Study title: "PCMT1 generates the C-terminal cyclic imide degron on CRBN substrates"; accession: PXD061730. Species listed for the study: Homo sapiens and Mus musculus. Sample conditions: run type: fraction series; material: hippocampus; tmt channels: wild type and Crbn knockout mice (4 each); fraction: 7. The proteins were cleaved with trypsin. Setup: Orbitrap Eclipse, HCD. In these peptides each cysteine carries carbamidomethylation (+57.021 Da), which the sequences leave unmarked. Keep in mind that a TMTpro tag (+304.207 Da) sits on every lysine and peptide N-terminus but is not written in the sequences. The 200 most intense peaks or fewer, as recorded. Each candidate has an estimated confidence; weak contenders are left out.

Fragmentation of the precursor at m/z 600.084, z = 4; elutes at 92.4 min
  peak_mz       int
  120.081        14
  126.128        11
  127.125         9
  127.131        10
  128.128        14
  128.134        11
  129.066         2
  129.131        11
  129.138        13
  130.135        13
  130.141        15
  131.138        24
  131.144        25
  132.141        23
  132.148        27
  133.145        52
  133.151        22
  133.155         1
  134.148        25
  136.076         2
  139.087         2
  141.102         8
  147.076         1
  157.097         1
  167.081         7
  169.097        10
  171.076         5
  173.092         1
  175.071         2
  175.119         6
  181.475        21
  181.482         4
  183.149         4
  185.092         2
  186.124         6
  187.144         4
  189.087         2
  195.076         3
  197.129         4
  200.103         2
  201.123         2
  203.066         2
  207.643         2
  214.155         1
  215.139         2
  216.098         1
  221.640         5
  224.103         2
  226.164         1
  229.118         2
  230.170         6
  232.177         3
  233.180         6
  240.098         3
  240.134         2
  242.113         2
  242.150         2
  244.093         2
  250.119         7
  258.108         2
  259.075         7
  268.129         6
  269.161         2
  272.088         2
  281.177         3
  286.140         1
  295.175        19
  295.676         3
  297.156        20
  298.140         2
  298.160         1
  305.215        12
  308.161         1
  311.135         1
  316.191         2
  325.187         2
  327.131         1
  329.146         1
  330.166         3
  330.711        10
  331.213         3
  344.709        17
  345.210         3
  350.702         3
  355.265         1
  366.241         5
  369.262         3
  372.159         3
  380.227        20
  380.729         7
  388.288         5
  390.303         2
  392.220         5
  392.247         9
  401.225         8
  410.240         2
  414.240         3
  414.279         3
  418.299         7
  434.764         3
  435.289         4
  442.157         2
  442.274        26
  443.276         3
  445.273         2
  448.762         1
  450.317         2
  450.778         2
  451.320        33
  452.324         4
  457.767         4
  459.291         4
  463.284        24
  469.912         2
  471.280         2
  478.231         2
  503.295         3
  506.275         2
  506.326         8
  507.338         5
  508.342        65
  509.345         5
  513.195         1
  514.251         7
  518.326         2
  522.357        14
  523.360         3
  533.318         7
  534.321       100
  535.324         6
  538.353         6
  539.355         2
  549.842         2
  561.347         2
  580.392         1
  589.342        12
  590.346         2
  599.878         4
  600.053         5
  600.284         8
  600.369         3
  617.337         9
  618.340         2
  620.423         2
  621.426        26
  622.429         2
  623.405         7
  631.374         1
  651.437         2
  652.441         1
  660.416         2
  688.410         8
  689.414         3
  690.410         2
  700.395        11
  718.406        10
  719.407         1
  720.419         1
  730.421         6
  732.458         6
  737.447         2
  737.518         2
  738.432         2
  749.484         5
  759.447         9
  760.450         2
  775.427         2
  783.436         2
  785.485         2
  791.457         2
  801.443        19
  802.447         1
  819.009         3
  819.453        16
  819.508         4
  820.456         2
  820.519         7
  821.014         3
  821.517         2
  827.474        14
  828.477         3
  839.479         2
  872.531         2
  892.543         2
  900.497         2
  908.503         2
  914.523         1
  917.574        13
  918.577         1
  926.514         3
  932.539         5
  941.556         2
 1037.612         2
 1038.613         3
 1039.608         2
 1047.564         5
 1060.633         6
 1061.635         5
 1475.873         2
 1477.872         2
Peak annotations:
126.13,reporter
127.13,reporter
127.13,reporter
128.13,reporter
128.13,reporter
129.13,reporter
129.14,reporter
130.14,reporter
130.14,reporter
131.14,reporter
131.14,reporter
132.14,reporter
132.15,reporter
133.15,reporter
133.15,reporter
133.16,reporter
134.15,reporter
141.10,internal AP-CO
147.08,internal SS-CO
157.10,internal PS-CO
167.08,internal PS-H2O
169.10,internal AP
171.08,internal ST-H2O
173.09,internal TA
175.07,internal SS
185.09,internal PS
187.14,internal TL-CO
189.09,internal ST
197.13,internal TL-H2O
200.10,internal AQ
201.12,internal LD-CO
203.07,internal DS
214.16,internal QL-CO
215.14,internal TL
226.16,y1^2
229.12,internal LD
240.13,internal AAP
242.15,internal QL
268.13,internal PST-H2O
286.14,internal PST
297.16,internal PAQ
298.16,internal PAQ isotope
305.22,whole tag
330.17,internal TLD
392.25,b1
410.24,internal PAQL
435.29,a2
445.27,b2-H2O
450.78,y6-NH3^2
451.32,y1
452.32,y1 isotope
459.29,y6^2
463.28,b2
506.33,a3
508.34,y2
509.35,y2 isotope
514.25,internal PSTLD
534.32,b3
535.32,b3 isotope
621.43,y3
622.43,y3 isotope
631.37,b4
690.41,a5
700.40,b5-H2O
718.41,b5
719.41,b5 isotope
732.46,y4-NH3
749.48,y4
791.46,a6
801.44,b6-H2O
802.45,b6-H2O isotope
819.45,b6
820.46,b6 isotope
820.52,y5
821.52,y5 isotope
914.52,b7-H2O
917.57,y6
918.58,y6 isotope
932.54,b7
1047.56,b8
Top hit: SAAPSTLDSSSTAPAQLGK, high, 99%
Mods: only the fixed ones
Calculated mass: 2396.3044 Da
Intensity explained: 62%
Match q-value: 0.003
Neutral mass: 2396.307 Da